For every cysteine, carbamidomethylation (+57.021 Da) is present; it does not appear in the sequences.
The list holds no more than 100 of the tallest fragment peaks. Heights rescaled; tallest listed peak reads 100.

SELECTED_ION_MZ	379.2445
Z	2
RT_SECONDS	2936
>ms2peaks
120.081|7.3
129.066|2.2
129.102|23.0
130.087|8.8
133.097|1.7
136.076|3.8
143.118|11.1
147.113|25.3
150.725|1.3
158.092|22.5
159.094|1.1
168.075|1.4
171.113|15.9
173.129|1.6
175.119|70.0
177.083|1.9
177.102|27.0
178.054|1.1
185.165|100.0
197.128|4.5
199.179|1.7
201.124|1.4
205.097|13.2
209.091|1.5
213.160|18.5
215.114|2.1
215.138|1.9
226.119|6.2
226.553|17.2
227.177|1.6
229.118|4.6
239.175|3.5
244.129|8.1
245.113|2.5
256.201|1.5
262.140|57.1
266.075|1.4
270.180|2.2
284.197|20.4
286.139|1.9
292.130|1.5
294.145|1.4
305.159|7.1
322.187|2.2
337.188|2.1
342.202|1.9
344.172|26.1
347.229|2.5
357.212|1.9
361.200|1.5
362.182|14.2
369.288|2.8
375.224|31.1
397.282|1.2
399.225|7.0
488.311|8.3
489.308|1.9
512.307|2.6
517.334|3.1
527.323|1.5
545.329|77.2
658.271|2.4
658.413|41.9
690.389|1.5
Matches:
1. VLGLIDK, probability 0.99
Precursor mass error: -0.1 ppm
Explained intensity: 64%
Bond coverage: 6 of 6
From protein: Fibronectin type-III domain-containing protein (Ferpe_1845, H9UEF3)
Residues: 138-144
Species: Fervidobacterium pennivorans
Measured neutral mass: 756.474 Da
Peak assignments: 185.17 a2, 545.33 y5, 262.14 y2, 658.41 y6, 375.22 y3, 147.11 y1, 129.10 y1-H2O, 284.20 internal LGL, 213.16 b2, 171.11 internal LG, 143.12 internal LG-CO, 130.09 y1-NH3, 488.31 y4, 244.13 y2-H2O, 399.23 internal GLID, 229.12 internal ID, 245.11 y2-NH3, 270.18 b3, 342.20 internal LID, 357.21 y3-H2O, 199.18 internal LI-CO, 227.18 internal LI, 527.32 y5-H2O, 201.12 internal ID-CO, 397.28 internal LGLI

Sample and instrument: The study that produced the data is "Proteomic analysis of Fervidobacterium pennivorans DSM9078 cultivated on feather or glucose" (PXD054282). Sample organism: Fervidobacterium pennivorans DSM 9078. Recorded for this sample: strain: DSM 9078; genome: CP003260. Digestion: trypsin. Source instrument: Orbitrap Exploris 480.